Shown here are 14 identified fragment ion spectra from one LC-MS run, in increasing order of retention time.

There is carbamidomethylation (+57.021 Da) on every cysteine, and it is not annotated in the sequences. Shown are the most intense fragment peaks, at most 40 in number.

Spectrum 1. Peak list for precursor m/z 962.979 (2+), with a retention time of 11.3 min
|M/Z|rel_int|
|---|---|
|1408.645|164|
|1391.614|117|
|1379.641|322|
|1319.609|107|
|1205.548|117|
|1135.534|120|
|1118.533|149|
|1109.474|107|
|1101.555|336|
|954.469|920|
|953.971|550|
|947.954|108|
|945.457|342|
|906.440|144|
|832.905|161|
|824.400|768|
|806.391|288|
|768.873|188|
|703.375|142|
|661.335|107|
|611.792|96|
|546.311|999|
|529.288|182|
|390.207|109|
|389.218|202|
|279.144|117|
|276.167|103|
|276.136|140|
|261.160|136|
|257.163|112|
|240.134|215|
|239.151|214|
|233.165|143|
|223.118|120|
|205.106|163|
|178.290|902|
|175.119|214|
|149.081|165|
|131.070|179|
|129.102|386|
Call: IFQKGESPVDYDGGRTR
Estimated probability: 0.99
Elemental formula: C83H129N25O28 | Organism: Mus musculus | Measured neutral mass: 1923.943 Da
Ion assignments:
y1 175.119
y2 276.167
y5 546.311
y6 661.335
y7 824.400
y10 1135.534
y11++ 611.792
y13 1408.645
y14++ 768.873
y15++ 832.905
y16++ 906.440
b2 261.160
b3 389.218
b6 703.375
b10 1101.555
b12 1379.641
y5-NH3 529.288
y7-H2O 806.391
y10-NH3 1118.533
y11-NH3 1205.548
y13-NH3 1391.614
a2 233.165
prec-H2O++ 953.971
prec-NH3++ 954.469
internal-QK 257.163
internal-FQ 276.136

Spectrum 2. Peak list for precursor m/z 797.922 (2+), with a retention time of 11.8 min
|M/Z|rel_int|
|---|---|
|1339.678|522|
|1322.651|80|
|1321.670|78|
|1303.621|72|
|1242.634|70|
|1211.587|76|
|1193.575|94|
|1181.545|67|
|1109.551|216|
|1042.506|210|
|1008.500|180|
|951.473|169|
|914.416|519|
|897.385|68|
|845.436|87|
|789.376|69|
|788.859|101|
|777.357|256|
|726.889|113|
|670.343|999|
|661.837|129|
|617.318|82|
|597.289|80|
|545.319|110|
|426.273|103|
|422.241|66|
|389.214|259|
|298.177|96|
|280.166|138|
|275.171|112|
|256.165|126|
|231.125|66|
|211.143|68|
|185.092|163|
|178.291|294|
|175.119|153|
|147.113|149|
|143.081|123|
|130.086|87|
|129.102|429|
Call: AAIPSIKHCLDNGAK
Estimated probability: 0.99
Elemental formula: C68H115N21O21S | Organism: Mus musculus | Measured neutral mass: 1593.829 Da
Ion assignments:
y1 147.113
y3 275.171
y4 389.214
y6 617.318
y7 777.357
y8 914.416
y9 1042.506
y11 1242.634
y12 1339.678
y12++ 670.343
y13++ 726.889
b2 143.081
b3 256.165
y1-H2O 129.102
y1-NH3 130.086
y8-NH3 897.385
y12-H2O 1321.670
y12-NH3 1322.651
b5-H2O 422.241
internal-PS 185.092
internal-IP 211.143
internal-IPS-H2O 280.166
internal-IPS 298.177
internal-PSIK 426.273

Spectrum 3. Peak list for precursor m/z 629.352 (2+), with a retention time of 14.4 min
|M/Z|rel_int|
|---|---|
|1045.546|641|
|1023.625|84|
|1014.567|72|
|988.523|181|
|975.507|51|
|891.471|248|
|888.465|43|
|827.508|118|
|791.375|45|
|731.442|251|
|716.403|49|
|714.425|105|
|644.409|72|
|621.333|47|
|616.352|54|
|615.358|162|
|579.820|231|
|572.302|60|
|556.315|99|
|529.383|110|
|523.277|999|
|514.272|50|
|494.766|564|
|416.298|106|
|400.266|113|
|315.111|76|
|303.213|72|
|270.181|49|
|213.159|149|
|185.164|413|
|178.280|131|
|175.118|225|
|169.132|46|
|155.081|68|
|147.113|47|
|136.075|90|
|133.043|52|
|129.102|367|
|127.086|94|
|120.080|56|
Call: VLGPCSDILKR
Estimated probability: 0.99
Elemental formula: C54H96N16O16S | Organism: Mus musculus | Measured neutral mass: 1256.689 Da
Ion assignments:
y1 175.118
y2 303.213
y3 416.298
y4 529.383
y5 644.409
y6 731.442
y7 891.471
y8 988.523
y8++ 494.766
y9 1045.546
y9++ 523.277
y10++ 579.820
b2 213.159
b3 270.181
y9-H2O++ 514.272
a2 185.164
internal-GP-CO 127.086
internal-GP 155.081
internal-GPC 315.111
Imm-C(cam) 133.043

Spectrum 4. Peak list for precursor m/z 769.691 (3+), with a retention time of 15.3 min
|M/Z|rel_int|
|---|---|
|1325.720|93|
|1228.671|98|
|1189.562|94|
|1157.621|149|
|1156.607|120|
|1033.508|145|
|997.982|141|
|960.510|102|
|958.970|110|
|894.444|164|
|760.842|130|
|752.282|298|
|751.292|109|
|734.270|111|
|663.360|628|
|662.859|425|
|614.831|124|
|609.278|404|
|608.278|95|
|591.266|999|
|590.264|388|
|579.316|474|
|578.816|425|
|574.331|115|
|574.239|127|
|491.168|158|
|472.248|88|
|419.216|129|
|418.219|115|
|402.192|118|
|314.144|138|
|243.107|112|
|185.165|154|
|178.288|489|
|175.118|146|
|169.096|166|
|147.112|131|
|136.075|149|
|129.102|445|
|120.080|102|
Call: GSDMESTQDQPVKMTSLPAER
Estimated probability: 0.90
Elemental formula: C93H155N27O37S2 | Organism: Mus musculus | Measured neutral mass: 2306.051 Da
Ion assignments:
y1 175.118
y4 472.248
y11 1228.671
y11++ 614.831
y16++ 894.444
y17++ 958.970

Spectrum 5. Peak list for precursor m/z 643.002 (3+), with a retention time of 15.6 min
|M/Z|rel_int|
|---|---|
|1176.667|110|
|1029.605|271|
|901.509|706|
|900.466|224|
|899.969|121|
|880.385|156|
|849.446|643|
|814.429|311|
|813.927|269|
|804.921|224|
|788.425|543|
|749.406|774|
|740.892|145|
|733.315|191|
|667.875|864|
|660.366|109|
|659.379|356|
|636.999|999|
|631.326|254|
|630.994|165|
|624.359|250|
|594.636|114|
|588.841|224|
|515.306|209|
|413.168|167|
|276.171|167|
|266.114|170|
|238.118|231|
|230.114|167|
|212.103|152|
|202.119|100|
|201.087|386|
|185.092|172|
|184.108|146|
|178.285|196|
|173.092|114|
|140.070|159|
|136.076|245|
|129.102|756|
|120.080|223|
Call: QTAEYSAFKLENERLK
Estimated probability: 0.99
Elemental formula: C85H135N23O28 | Organism: Mus musculus | Measured neutral mass: 1925.984 Da
Ion assignments:
y5 659.379
y6 788.425
y7 901.509
y8 1029.605
y8++ 515.306
y9 1176.667
y9++ 588.841
y10++ 624.359
y11++ 667.875
y12++ 749.406
y13++ 813.927
y14++ 849.446
y15++ 899.969
b2 230.114
y1-H2O 129.102
y12-NH3++ 740.892
y13-H2O++ 804.921
b2-H2O 212.103
b4-NH3 413.168
b7-H2O 733.315
b8-H2O 880.385
a2 202.119
prec-H2O+++ 636.999
internal-TA 173.092
internal-AE 201.087
internal-FK 276.171
Imm-F 120.080
Imm-Y 136.076
y13++ isotope 814.429
y15++ isotope 900.466

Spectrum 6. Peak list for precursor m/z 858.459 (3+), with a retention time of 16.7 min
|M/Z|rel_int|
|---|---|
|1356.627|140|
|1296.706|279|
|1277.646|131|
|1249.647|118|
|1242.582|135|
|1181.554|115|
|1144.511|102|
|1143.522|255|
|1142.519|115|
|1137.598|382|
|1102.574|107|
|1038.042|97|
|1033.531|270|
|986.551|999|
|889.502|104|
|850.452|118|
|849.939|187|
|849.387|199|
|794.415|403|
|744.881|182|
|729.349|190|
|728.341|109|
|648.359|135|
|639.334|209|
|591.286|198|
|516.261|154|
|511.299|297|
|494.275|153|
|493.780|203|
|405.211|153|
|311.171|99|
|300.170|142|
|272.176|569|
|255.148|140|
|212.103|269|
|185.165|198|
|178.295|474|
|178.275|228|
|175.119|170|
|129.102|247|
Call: WIAQGSRPHPFPNVPGAIHPAAPR
Estimated probability: 0.90
Elemental formula: C119H177N37O28 | Measured neutral mass: 2572.355 Da
Ion assignments:
y1 175.119
y2 272.176
y5 511.299
y6 648.359
y9 889.502
y10 986.551
y10++ 493.780
y13 1296.706
y20++ 1038.042
y22++ 1137.598
b2 300.170
b9 1033.531
b11 1277.646
b11++ 639.334
b13++ 744.881
b14++ 794.415
y2-NH3 255.148
y5-NH3 494.275
internal-PN 212.103
internal-PNV 311.171

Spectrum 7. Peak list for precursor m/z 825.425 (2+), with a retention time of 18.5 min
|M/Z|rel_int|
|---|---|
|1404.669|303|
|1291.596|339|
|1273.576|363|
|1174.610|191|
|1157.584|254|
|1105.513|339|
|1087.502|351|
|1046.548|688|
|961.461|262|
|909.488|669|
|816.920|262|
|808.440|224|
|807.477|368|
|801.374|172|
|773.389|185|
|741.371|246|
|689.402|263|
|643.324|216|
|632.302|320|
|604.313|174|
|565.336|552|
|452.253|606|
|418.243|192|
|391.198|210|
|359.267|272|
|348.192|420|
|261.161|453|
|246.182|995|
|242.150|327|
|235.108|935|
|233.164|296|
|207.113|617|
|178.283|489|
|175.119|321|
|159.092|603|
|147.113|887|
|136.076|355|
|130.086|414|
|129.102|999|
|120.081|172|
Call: AYLQQHGYGSWIVK
Estimated probability: 0.99
Elemental formula: C78H112N20O20 | Organism: Mus musculus | Measured neutral mass: 1648.835 Da
Ion assignments:
y1 147.113
y2 246.182
y3 359.267
y6 689.402
y8 909.488
y9 1046.548
y10 1174.610
b2 235.108
b3 348.192
b5 604.313
b6 741.371
b8 961.461
b10 1105.513
b11 1291.596
b12 1404.669
y1-H2O 129.102
y1-NH3 130.086
y10-NH3 1157.584
y11-NH3++ 643.324
b10-H2O 1087.502
b11-H2O 1273.576
a2 207.113
prec-NH3++ 816.920
internal-LQ 242.150
Imm-Y 136.076
Imm-W 159.092

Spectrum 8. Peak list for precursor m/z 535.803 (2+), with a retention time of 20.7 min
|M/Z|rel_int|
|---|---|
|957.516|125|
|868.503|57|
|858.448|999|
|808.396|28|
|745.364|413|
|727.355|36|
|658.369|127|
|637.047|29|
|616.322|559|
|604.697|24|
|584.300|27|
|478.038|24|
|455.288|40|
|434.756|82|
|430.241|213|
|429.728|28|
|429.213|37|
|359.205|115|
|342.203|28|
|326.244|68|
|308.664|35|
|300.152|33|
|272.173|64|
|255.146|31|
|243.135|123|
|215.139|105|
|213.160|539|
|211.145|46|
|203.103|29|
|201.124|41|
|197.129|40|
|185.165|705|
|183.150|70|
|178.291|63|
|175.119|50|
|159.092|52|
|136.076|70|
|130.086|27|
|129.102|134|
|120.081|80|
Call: IVLEWASPR
Estimated probability: 0.99
Elemental formula: C50H79N13O13 | Organism: Mus musculus | Measured neutral mass: 1069.591 Da
Ion assignments:
y1 175.119
y2 272.173
y3 359.205
y4 430.241
y5 616.322
y5++ 308.664
y6 745.364
y7 858.448
y7++ 429.728
y8 957.516
b2 213.160
b3 326.244
b4 455.288
y2-NH3 255.146
y5-NH3++ 300.152
y6-H2O 727.355
a2 185.165
internal-LE-CO 215.139
internal-LE 243.135
internal-VLE 342.203
internal-LEW 429.213
Imm-W 159.092

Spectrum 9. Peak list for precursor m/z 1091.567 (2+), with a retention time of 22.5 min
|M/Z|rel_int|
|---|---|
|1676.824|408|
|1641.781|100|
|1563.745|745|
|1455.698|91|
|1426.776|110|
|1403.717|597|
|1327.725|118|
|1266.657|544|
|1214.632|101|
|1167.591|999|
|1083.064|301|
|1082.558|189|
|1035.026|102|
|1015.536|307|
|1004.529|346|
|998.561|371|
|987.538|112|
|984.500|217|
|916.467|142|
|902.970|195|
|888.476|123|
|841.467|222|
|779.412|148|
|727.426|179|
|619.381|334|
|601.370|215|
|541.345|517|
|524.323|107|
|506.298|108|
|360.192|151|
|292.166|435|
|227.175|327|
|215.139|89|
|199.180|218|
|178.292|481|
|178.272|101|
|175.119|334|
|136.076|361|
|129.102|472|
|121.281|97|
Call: LTYKLCHVYYNWPGVIR
Estimated probability: 0.99
Elemental formula: C104H152N26O24S | Organism: Mus musculus | Measured neutral mass: 2181.119 Da
Ion assignments:
y1 175.119
y5 541.345
y6 727.426
y7 841.467
y8 1004.529
y9 1167.591
y10 1266.657
y11 1403.717
y12 1563.745
y13 1676.824
y14++ 902.970
y15++ 984.500
y16++ 1035.026
b2 215.139
b4 506.298
b5 619.381
b6 779.412
b7 916.467
b8 1015.536
b11 1455.698
b12 1641.781
y5-NH3 524.323
b3-H2O 360.192
b5-H2O 601.370
a7 888.476
a8 987.538
prec-H2O++ 1082.558
prec-NH3++ 1083.064
internal-YK 292.166
Imm-Y 136.076

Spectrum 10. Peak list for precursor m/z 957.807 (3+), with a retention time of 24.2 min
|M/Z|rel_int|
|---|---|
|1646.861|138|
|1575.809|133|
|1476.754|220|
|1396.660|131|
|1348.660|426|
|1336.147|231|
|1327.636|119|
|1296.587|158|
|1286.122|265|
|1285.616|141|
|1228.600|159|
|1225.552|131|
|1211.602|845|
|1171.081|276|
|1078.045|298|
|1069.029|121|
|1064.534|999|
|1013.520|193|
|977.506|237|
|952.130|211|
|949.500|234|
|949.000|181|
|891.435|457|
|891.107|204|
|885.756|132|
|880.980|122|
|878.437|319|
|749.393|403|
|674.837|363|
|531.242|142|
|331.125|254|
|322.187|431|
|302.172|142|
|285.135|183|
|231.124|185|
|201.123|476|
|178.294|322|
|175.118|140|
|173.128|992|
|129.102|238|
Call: SLTNDWEEHLAVKHFSVEGQLEFR
Estimated probability: 0.99
Elemental formula: C129H191N35O40 | Organism: Mus musculus | Measured neutral mass: 2870.399 Da
Ion assignments:
y1 175.118
y2 322.187
y6 749.393
y7 878.437
y8 977.506
y9 1064.534
y10 1211.602
y11 1348.660
y11++ 674.837
y12 1476.754
y13 1575.809
y14 1646.861
y16++ 949.000
y17++ 1013.520
y18++ 1078.045
y19++ 1171.081
y20++ 1228.600
y21++ 1285.616
y22++ 1336.147
b2 201.123
b3 302.172
b5 531.242
b10 1225.552
b11 1296.587
y18-H2O++ 1069.029
y22-NH3++ 1327.636
a2 173.128
prec-NH3+++ 952.130
internal-HF 285.135
internal-TND 331.125
y16++ isotope 949.500
y21++ isotope 1286.122

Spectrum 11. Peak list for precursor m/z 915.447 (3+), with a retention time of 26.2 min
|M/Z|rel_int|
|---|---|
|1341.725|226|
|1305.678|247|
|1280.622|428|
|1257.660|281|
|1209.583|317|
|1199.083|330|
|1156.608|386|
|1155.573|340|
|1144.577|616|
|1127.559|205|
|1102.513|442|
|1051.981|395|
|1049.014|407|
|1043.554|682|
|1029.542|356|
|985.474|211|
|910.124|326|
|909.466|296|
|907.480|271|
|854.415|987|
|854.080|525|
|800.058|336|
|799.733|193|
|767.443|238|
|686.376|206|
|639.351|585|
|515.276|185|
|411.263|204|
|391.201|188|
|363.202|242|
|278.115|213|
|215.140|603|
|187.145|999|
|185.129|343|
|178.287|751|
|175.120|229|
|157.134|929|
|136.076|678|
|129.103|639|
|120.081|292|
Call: AIYSGGVKDFSTCTLDDFKYLSTR
Estimated probability: 0.90
Elemental formula: C122H186N30O40S | Organism: Mus musculus | Measured neutral mass: 2743.319 Da
Ion assignments:
y1 175.120
y3 363.202
y5 639.351
y6 767.443
y8 1029.542
y8++ 515.276
y9 1144.577
y10 1257.660
y17++ 1049.014
y20++ 1155.573
y21++ 1199.083
y22++ 1280.622
y22+++ 854.080
b2 185.129
y9-NH3 1127.559
b12-NH3 1209.583
a2 157.134
prec-H2O+++ 909.466
internal-TL-CO 187.145
internal-TL 215.140
internal-KDF 391.201
Imm-F 120.081
Imm-Y 136.076
y22+++ isotope 854.415

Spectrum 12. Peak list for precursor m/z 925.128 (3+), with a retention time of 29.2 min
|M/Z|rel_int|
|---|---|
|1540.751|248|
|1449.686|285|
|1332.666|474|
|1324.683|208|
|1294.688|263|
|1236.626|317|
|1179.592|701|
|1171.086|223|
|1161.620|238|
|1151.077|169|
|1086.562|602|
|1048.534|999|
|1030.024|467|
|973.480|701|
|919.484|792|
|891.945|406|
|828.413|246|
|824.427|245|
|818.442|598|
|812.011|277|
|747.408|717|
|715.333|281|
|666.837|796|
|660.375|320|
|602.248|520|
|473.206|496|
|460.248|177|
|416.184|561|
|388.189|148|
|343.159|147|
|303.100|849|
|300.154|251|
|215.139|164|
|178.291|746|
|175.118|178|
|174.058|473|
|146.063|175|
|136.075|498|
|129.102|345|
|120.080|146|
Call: [Acetyl]-MELGELLYNKSEYIETASGNKVSR
Estimated probability: 0.99
Elemental formula: C120H193N31O42S | Organism: Mus musculus | Measured neutral mass: 2772.362 Da
Ion assignments:
y1 175.118
y6 660.375
y7 747.408
y8 818.442
y9 919.484
y9++ 460.248
y10 1048.534
y11 1161.620
y12 1324.683
y14 1540.751
y16++ 891.945
y17++ 973.480
y18++ 1030.024
y19++ 1086.562
y20++ 1151.077
y21++ 1179.592
y22+++ 824.427
b1 174.058
b2 303.100
b3 416.184
b4 473.206
b5 602.248
b6 715.333
b7 828.413
b12 1449.686
y21-NH3++ 1171.086
a1 146.063
a3 388.189
internal-ELG 300.154
Imm-Y 136.075

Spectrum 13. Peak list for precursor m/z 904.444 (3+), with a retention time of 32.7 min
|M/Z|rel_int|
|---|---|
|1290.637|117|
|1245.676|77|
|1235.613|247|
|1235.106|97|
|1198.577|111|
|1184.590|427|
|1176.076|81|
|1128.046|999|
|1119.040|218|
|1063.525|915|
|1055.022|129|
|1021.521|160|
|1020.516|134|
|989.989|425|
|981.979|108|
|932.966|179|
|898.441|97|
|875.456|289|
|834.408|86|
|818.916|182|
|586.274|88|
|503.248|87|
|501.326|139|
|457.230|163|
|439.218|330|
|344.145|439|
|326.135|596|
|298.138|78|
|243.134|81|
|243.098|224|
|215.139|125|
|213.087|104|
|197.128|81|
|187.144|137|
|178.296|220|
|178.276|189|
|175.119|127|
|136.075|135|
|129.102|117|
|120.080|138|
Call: [Acetyl]-AETLEFNDIFQEVKGSMNDGRLR
Estimated probability: 0.99
Elemental formula: C116H183N33O40S | Organism: Mus musculus | Measured neutral mass: 2710.310 Da
Ion assignments:
y1 175.119
y4 501.326
y9++ 503.248
y14++ 818.916
y15++ 875.456
y16++ 932.966
y17++ 989.989
y18++ 1063.525
y19++ 1128.046
y20++ 1184.590
y21++ 1235.106
b2 243.098
b3 344.145
b4 457.230
b5 586.274
y18-NH3++ 1055.022
y19-H2O++ 1119.040
y20-NH3++ 1176.076
y22-H2O++ 1290.637
b3-H2O 326.135
b4-H2O 439.218
prec-H2O+++ 898.441
internal-TL-CO 187.144
internal-TL-H2O 197.128
internal-TL 215.139
internal-LE 243.134
Imm-F 120.080
y21++ isotope 1235.613

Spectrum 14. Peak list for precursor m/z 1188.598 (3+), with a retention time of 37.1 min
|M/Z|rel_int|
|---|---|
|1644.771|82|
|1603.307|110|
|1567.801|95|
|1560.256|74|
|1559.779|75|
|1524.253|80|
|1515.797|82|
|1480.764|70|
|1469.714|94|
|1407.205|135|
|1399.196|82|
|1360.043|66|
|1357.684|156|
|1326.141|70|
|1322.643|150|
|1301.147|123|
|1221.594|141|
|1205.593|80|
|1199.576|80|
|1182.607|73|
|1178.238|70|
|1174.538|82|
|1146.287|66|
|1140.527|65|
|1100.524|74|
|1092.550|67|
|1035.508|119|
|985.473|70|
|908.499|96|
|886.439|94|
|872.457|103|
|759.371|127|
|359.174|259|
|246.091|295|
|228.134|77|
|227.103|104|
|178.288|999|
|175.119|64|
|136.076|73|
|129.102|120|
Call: MNLASSFVNGFVNAAFGQDKLLTDDGNKWLYK
Estimated probability: 0.90
Elemental formula: C162H243N41O48S | Organism: Mus musculus | Measured neutral mass: 3562.772 Da
Ion assignments:
y7 908.499
y24++ 1357.684
y25++ 1407.205
y26++ 1480.764
y27++ 1524.253
y28++ 1567.801
y29++ 1603.307
b2 246.091
b3 359.174
y1-H2O 129.102
y10-H2O 1221.594
b28-NH3++ 1469.714
prec-H2O+++ 1182.607
Imm-Y 136.076
Probable second peptide in the scan: TPEVTCVVVDVSQDDPEVQFTWYINNEQVR, 3+, precursor 1189.56. Ions: y1 175.119, y6 759.371, y7 872.457, b8 886.439, b10 1100.524, y10 1322.643

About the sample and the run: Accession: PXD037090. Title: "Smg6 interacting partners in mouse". The sample derives from Mus musculus. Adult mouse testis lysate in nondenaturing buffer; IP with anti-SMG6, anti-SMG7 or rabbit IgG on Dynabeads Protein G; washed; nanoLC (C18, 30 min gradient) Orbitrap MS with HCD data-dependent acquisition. Digestion: trypsin. Instrument: LTQ Orbitrap Elite (fragmentation by HCD).